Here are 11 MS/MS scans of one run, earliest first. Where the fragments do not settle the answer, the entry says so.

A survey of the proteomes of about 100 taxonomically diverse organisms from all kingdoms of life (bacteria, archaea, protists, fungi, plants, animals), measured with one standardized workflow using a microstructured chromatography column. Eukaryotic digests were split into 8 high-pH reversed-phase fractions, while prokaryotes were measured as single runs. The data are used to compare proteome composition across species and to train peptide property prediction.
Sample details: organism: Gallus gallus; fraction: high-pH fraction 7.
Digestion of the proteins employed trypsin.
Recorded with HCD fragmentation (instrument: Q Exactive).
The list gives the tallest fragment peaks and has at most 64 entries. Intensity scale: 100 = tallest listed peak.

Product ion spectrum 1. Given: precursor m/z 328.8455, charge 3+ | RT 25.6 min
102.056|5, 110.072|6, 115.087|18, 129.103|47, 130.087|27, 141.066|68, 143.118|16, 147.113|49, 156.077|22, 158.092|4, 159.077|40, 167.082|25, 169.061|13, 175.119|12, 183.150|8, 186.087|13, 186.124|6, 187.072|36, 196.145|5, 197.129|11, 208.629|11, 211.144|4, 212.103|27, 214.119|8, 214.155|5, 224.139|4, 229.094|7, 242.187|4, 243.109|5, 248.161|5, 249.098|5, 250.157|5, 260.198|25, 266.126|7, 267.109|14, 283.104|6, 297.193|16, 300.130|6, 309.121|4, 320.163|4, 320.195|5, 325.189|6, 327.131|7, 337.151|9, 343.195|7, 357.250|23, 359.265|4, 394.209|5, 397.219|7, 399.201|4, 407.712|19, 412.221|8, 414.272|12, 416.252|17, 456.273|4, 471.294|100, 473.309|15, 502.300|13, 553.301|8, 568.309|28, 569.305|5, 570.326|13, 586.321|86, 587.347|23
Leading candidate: unknown

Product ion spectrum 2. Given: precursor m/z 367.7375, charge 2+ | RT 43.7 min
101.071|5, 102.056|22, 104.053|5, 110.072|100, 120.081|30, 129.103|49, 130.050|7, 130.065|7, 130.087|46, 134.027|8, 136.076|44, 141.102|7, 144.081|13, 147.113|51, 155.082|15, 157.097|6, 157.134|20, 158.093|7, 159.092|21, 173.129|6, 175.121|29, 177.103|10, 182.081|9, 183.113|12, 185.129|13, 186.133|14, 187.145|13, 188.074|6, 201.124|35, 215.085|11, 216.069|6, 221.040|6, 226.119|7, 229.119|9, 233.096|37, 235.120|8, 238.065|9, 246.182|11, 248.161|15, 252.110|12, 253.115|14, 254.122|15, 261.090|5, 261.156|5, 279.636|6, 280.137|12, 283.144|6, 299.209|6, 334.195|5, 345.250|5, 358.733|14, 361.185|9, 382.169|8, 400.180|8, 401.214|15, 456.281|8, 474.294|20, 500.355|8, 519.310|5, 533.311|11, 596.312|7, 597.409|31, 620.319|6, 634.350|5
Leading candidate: unassigned

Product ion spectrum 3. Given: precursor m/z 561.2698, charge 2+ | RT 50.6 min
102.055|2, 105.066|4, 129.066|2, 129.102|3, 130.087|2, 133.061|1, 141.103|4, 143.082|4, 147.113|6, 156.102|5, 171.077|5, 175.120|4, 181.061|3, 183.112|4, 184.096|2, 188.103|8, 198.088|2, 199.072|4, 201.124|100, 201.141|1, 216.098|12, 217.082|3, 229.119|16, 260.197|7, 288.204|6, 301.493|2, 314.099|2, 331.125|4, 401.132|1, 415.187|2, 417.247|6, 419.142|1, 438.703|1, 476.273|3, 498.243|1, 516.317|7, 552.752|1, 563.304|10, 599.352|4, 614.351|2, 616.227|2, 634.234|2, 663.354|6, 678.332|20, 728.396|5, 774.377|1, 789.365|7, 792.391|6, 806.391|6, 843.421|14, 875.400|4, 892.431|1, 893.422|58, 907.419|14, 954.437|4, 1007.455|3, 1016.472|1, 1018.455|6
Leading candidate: DISQDSSELK 99%
Explained intensity: 60%
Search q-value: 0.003
Residues whose order the peaks leave open: D1-I2, S7-E8
Assigned peaks:
102.055|2 imm. E, 105.066|4 ?, 129.066|2 ?, 129.102|3 y1-H2O, 130.087|2 y1-NH3, 133.061|1 ?, 141.103|4 ?, 143.082|4 ?, 147.113|6 y1, 156.102|5 ?, 171.077|5 ?, 175.120|4 ?, 181.061|3 ?, 183.112|4 ?, 184.096|2 ?, 188.103|8 ?, 198.088|2 ?, 199.072|4 int SE-H2O, 201.124|100 a2, 201.141|1 ?, 216.098|12 ?, 217.082|3 int SE, 229.119|16 b2, 260.197|7 y2, 288.204|6 ?, 301.493|2 ?, 314.099|2 ?, 331.125|4 ?, 401.132|1 ?, 415.187|2 ?, 417.247|6 ?, 419.142|1 int DSSE, 438.703|1 y8-NH3^2+, 476.273|3 y4, 498.243|1 ?, 516.317|7 ?, 552.752|1 precursor-NH3^2+, 563.304|10 y5, 599.352|4 ?, 614.351|2 ?, 616.227|2 ?, 634.234|2 ?, 663.354|6 ?, 678.332|20 y6, 728.396|5 ?, 774.377|1 ?, 789.365|7 y7-NH3, 792.391|6 ?, 806.391|6 y7, 843.421|14 ?, 875.400|4 ?, 892.431|1 ?, 893.422|58 y8, 907.419|14 ?, 954.437|4 ?, 1007.455|3 ?, 1016.472|1 ?, 1018.455|6 ?
Another precursor seems to contribute: NTDEM(ox)VELR, charge 2, m/z 561.76; its peaks: y1 175.12 | b2 216.10 | y2 288.20 | b3 331.13 | y3 417.25 | y4 516.32 | y5 663.35 | y6 792.39 | y7 907.42

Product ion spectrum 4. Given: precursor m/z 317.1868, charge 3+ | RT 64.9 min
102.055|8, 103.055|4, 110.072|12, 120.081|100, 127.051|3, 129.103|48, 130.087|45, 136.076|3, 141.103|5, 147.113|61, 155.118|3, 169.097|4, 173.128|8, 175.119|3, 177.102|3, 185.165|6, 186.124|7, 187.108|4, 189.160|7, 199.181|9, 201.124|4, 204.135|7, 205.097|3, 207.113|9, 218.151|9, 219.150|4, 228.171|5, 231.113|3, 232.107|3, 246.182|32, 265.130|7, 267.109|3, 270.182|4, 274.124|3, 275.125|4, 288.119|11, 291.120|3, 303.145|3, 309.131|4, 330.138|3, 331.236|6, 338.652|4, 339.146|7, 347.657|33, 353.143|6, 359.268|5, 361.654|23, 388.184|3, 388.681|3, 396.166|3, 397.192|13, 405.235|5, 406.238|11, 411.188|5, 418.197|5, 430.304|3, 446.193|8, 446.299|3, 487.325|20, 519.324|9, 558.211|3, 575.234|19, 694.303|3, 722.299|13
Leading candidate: unknown
Seems to contain ions of: GNHHEFVSLVK, charge 4, m/z 317.42; its peaks: y1 147.11 | y2 246.18 | b3 309.13 | y3 359.27 | b4 446.19 | y4 446.30 | b5 575.23 | b6 722.30

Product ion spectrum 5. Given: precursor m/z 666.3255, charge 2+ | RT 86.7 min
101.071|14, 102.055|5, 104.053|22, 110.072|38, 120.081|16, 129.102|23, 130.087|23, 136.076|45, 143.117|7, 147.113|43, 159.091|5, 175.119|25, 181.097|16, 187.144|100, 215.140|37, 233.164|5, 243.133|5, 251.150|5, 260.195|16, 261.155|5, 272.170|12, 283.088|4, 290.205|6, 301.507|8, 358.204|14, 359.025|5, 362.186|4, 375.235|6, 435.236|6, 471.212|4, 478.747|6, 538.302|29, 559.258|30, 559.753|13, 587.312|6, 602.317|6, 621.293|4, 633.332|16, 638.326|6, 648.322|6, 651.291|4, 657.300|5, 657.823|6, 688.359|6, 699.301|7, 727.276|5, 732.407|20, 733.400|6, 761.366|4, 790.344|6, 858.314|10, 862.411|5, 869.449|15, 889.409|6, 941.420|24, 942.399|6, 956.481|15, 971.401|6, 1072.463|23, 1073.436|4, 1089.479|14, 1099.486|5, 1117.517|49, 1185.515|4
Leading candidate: unassigned

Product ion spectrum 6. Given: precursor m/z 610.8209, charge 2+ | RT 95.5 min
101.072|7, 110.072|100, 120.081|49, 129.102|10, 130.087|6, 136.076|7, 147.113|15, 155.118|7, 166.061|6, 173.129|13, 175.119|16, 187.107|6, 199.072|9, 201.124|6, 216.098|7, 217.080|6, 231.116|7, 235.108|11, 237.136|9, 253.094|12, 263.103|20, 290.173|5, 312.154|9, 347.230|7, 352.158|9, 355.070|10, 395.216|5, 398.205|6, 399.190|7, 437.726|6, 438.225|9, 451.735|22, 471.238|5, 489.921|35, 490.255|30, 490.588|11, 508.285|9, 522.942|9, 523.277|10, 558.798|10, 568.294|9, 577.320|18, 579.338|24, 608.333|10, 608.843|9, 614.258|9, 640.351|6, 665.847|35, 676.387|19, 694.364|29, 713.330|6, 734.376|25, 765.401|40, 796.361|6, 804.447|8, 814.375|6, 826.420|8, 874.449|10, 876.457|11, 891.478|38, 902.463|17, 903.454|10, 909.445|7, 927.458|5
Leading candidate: ESISQVTESLK 99%
Explained intensity: 19%
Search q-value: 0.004
Residues whose order the peaks leave open: E1-S2, T7-E8, S9-L10
Assigned peaks:
101.072|7 imm. Q, 110.072|100 ?, 120.081|49 ?, 129.102|10 y1-H2O, 130.087|6 y1-NH3, 136.076|7 ?, 147.113|15 y1, 155.118|7 ?, 166.061|6 ?, 173.129|13 ?, 175.119|16 ?, 187.107|6 ?, 199.072|9 b2-H2O, 201.124|6 ?, 216.098|7 ?, 217.080|6 b2, 231.116|7 ?, 235.108|11 ?, 237.136|9 ?, 253.094|12 ?, 263.103|20 ?, 290.173|5 ?, 312.154|9 b3-H2O, 347.230|7 y3, 352.158|9 ?, 355.070|10 ?, 395.216|5 ?, 398.205|6 ?, 399.190|7 b4-H2O, 437.726|6 y8-NH3^2+, 438.225|9 ?, 451.735|22 ?, 471.238|5 ?, 489.921|35 ?, 490.255|30 ?, 490.588|11 ?, 508.285|9 ?, 522.942|9 ?, 523.277|10 ?, 558.798|10 ?, 568.294|9 ?, 577.320|18 y5, 579.338|24 ?, 608.333|10 ?, 608.843|9 ?, 614.258|9 ?, 640.351|6 ?, 665.847|35 ?, 676.387|19 y6, 694.364|29 ?, 713.330|6 ?, 734.376|25 ?, 765.401|40 ?, 796.361|6 ?, 804.447|8 y7, 814.375|6 ?, 826.420|8 ?, 874.449|10 y8-NH3, 876.457|11 ?, 891.478|38 y8, 902.463|17 ?, 903.454|10 ?, 909.445|7 ?, 927.458|5 ?

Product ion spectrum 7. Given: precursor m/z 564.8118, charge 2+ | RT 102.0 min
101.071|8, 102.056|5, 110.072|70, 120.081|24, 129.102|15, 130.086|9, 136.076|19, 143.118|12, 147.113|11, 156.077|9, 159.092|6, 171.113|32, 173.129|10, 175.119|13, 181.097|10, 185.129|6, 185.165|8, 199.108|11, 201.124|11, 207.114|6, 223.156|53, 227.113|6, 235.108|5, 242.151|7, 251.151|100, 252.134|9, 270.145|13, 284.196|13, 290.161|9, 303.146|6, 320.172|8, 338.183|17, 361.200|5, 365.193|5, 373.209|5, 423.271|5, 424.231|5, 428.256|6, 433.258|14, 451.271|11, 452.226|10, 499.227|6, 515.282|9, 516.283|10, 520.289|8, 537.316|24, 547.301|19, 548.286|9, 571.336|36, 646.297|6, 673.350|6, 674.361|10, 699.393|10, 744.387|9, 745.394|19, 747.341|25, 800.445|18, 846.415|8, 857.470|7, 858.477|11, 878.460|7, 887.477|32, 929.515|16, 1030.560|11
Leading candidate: AGLSTQPIWR 95%
Explained intensity: 15%
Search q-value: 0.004
Residues whose order the peaks leave open: A1-L3, P7-I8
Assigned peaks:
101.071|8 a2, 102.056|5 ?, 110.072|70 ?, 120.081|24 ?, 129.102|15 ?, 130.086|9 ?, 136.076|19 ?, 143.118|12 ?, 147.113|11 ?, 156.077|9 ?, 159.092|6 imm. W, 171.113|32 ?, 173.129|10 ?, 175.119|13 y1, 181.097|10 ?, 185.129|6 ?, 185.165|8 ?, 199.108|11 ?, 201.124|11 ?, 207.114|6 ?, 223.156|53 ?, 227.113|6 ?, 235.108|5 ?, 242.151|7 b3, 251.151|100 ?, 252.134|9 ?, 270.145|13 ?, 284.196|13 ?, 290.161|9 ?, 303.146|6 ?, 320.172|8 ?, 338.183|17 ?, 361.200|5 y2, 365.193|5 ?, 373.209|5 ?, 423.271|5 ?, 424.231|5 ?, 428.256|6 ?, 433.258|14 ?, 451.271|11 ?, 452.226|10 ?, 499.227|6 ?, 515.282|9 ?, 516.283|10 ?, 520.289|8 y9-H2O^2+, 537.316|24 ?, 547.301|19 ?, 548.286|9 ?, 571.336|36 y4, 646.297|6 ?, 673.350|6 ?, 674.361|10 ?, 699.393|10 y5, 744.387|9 ?, 745.394|19 ?, 747.341|25 ?, 800.445|18 y6, 846.415|8 ?, 857.470|7 ?, 858.477|11 ?, 878.460|7 ?, 887.477|32 y7, 929.515|16 ?, 1030.560|11 ?

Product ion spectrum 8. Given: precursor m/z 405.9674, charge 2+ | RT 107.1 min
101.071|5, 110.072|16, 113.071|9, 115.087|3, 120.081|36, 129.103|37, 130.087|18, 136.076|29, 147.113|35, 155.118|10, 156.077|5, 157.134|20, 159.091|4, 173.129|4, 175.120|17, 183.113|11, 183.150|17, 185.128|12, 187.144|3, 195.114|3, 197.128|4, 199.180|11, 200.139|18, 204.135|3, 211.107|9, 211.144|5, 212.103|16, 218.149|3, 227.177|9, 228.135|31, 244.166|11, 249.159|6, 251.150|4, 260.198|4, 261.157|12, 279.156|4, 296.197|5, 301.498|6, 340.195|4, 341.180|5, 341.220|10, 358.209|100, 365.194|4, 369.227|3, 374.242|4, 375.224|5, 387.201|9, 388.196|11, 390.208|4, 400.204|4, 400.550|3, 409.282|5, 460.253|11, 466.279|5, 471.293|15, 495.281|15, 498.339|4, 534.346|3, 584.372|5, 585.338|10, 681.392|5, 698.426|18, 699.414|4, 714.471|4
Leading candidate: not identified

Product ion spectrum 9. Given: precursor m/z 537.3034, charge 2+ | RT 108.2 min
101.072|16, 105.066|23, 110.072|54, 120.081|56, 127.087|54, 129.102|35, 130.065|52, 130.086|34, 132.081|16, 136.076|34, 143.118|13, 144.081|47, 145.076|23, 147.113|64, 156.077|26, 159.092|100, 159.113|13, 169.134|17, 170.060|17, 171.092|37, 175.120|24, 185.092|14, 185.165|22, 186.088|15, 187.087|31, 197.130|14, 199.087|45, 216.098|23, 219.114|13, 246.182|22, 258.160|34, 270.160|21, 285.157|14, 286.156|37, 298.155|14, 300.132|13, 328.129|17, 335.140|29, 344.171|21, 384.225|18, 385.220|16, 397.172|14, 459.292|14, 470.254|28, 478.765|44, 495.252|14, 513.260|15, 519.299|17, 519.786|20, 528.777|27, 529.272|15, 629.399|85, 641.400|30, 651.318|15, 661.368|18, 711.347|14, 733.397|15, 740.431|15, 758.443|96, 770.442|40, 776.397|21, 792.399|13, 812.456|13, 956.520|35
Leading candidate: no peptide assigned

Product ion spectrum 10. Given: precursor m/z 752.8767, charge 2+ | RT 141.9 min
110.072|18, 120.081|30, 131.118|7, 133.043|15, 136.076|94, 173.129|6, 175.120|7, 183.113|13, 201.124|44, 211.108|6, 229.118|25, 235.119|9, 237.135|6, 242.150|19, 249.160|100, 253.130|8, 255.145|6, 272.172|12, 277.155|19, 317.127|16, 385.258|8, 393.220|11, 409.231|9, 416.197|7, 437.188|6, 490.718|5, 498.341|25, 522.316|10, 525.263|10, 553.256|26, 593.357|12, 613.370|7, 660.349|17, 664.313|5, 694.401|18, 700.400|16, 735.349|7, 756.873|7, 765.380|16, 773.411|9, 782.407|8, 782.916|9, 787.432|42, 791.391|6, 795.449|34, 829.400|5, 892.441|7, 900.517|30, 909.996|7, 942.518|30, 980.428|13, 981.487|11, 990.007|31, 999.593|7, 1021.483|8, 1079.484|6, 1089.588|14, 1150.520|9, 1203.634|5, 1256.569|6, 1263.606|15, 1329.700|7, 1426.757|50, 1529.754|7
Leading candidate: LQLEETMPSPFGR 90%
Explained intensity: 11%
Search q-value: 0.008
Residues whose order the peaks leave open: L1-Q2, P8-G12
Assigned peaks:
110.072|18 ?, 120.081|30 imm. F, 131.118|7 ?, 133.043|15 ?, 136.076|94 ?, 173.129|6 ?, 175.120|7 y1, 183.113|13 ?, 201.124|44 ?, 211.108|6 ?, 229.118|25 ?, 235.119|9 ?, 237.135|6 ?, 242.150|19 b2, 249.160|100 ?, 253.130|8 ?, 255.145|6 ?, 272.172|12 ?, 277.155|19 ?, 317.127|16 ?, 385.258|8 ?, 393.220|11 ?, 409.231|9 ?, 416.197|7 ?, 437.188|6 ?, 490.718|5 ?, 498.341|25 ?, 522.316|10 ?, 525.263|10 ?, 553.256|26 ?, 593.357|12 ?, 613.370|7 ?, 660.349|17 y6, 664.313|5 ?, 694.401|18 ?, 700.400|16 ?, 735.349|7 ?, 756.873|7 ?, 765.380|16 ?, 773.411|9 ?, 782.407|8 ?, 782.916|9 ?, 787.432|42 ?, 791.391|6 y7, 795.449|34 ?, 829.400|5 ?, 892.441|7 y8, 900.517|30 ?, 909.996|7 ?, 942.518|30 ?, 980.428|13 ?, 981.487|11 ?, 990.007|31 ?, 999.593|7 ?, 1021.483|8 y9, 1079.484|6 ?, 1089.588|14 ?, 1150.520|9 y10, 1203.634|5 ?, 1256.569|6 ?, 1263.606|15 y11, 1329.700|7 ?, 1426.757|50 ?, 1529.754|7 ?
Another precursor seems to contribute: YIC(cam)GVVHPSNEVLSSDILPR, charge 3, m/z 752.39; its peaks: y2 272.17 | b2 277.16 | y3 385.26 | b3 437.19 | y4 498.34 | y5 613.37 | y6 700.40 | y7 787.43 | b7 829.40 | y8 900.52 | y9 999.59 | y12 1329.70 | y13 1426.76

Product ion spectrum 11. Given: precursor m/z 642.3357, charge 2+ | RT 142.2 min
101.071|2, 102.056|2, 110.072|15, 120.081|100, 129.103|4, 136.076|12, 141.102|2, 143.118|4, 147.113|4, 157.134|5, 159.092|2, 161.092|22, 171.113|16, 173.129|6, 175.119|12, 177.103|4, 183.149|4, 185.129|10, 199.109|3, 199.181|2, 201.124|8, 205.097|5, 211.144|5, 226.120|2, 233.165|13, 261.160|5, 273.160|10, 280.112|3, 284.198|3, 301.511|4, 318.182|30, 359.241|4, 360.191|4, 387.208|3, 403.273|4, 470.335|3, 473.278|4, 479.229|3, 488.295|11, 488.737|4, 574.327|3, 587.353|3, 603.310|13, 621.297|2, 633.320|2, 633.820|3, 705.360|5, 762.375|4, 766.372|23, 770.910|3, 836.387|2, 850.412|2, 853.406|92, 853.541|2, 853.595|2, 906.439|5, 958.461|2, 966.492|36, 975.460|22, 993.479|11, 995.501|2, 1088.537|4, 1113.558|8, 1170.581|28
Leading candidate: IGFLSYDEALR 99%
Explained intensity: 70%
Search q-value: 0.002
Residues whose order the peaks leave open: D7-E8, A9-L10
Assigned peaks:
101.071|2 ?, 102.056|2 imm. E, 110.072|15 ?, 120.081|100 imm. F, 129.103|4 ?, 136.076|12 imm. Y, 141.102|2 ?, 143.118|4 a2, 147.113|4 ?, 157.134|5 int AL-CO, 159.092|2 ?, 161.092|22 ?, 171.113|16 b2, 173.129|6 int LS-CO, 175.119|12 y1, 177.103|4 int GF-CO, 183.149|4 ?, 185.129|10 int AL, 199.109|3 ?, 199.181|2 ?, 201.124|8 int LS, 205.097|5 int GF, 211.144|5 ?, 226.120|2 ?, 233.165|13 int FL-CO, 261.160|5 int FL, 273.160|10 ?, 280.112|3 ?, 284.198|3 ?, 301.511|4 ?, 318.182|30 b3, 359.241|4 y3, 360.191|4 ?, 387.208|3 ?, 403.273|4 ?, 470.335|3 ?, 473.278|4 ?, 479.229|3 ?, 488.295|11 ?, 488.737|4 ?, 574.327|3 ?, 587.353|3 ?, 603.310|13 y5, 621.297|2 ?, 633.320|2 ?, 633.820|3 precursor-NH3^2+, 705.360|5 ?, 762.375|4 ?, 766.372|23 y6, 770.910|3 ?, 836.387|2 y7-NH3, 850.412|2 ?, 853.406|92 y7, 853.541|2 ?, 853.595|2 ?, 906.439|5 ?, 958.461|2 ?, 966.492|36 y8, 975.460|22 ?, 993.479|11 ?, 995.501|2 ?, 1088.537|4 ?, 1113.558|8 y9, 1170.581|28 y10